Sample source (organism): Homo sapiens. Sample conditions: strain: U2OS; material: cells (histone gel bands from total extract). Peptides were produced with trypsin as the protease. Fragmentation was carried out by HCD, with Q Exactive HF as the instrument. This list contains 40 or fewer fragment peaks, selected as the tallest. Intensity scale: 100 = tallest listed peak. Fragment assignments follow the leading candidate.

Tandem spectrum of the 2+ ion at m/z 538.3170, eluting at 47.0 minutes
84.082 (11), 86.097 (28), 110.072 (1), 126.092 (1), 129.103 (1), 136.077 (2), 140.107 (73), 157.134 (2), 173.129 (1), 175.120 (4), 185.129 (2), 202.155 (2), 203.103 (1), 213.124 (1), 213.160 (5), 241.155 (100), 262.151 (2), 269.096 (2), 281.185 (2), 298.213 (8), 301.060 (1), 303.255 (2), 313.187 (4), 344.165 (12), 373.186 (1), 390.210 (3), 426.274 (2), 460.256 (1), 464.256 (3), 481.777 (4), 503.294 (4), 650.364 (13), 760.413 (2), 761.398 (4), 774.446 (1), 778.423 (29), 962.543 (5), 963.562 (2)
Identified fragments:
y1+ +R	175.120
y2+ +S	262.151
y3+ +Q	390.210
y4+ +L	503.294
y5+ +F	650.364
y6+ +Q	778.423
y7+ +K[Propionyl]	962.543
y7++	481.777
b2+ +IK[Propionyl]	298.213
b3+ +Q	426.274
y3-NH3+	373.186
y6-H2O+	760.413
y6-NH3+	761.398
b2-NH3+	281.185
internal K[Propionyl]QF	460.256
immonium L/I	86.097
Peptide call: IK[Propionyl]QFLQSR
Confidence: 0.90
Not ruled out: -
Mods: propionylation on K2; Molecular formula: C49H82N14O13; Calculated monoisotopic mass: 1074.6186 Da; Mass error: +0.8 ppm; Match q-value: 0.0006; Taxon: Homo sapiens; Observed mass: 1074.619 Da; Residues the ladder does not order: none